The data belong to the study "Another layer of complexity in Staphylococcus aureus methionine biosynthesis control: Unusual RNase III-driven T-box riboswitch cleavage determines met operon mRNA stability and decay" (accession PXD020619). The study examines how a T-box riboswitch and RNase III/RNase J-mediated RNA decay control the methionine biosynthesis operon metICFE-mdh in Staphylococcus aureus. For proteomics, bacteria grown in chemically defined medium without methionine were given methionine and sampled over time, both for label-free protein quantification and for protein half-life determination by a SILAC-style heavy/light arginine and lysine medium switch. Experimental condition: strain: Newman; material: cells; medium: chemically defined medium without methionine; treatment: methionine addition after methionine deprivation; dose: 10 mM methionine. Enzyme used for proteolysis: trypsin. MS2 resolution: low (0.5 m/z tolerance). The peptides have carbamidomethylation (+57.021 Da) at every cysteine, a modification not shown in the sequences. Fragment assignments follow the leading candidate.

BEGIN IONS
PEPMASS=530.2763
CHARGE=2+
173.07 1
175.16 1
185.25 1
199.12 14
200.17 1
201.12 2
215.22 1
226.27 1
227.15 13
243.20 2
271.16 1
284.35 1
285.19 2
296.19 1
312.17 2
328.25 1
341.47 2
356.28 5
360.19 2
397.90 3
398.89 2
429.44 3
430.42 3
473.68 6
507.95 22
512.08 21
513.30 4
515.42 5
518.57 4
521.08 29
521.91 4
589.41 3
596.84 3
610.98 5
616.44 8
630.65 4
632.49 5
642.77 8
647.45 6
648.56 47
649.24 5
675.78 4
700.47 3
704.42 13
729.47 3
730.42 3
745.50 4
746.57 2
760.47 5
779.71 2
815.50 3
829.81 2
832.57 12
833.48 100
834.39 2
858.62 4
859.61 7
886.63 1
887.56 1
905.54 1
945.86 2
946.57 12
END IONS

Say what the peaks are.
ion	m/z
y_2 +AK[Label:13C(6)15N(2)]	226.27
y_5 +DTF	589.41
y_6 +D	704.42
y_7 +E	833.48
y_8 +L	946.57
b_2 +IL	227.15
b_8	905.54
y_7-H2O	815.50
a_2	199.12
p-H2O++	521.08

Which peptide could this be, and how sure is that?
ILEDDTFAK[Label:13C(6)15N(2)] [99%]

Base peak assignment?
m/z 833.48 = y_7; the last 7 residues (EDDTFAK), charge 1+.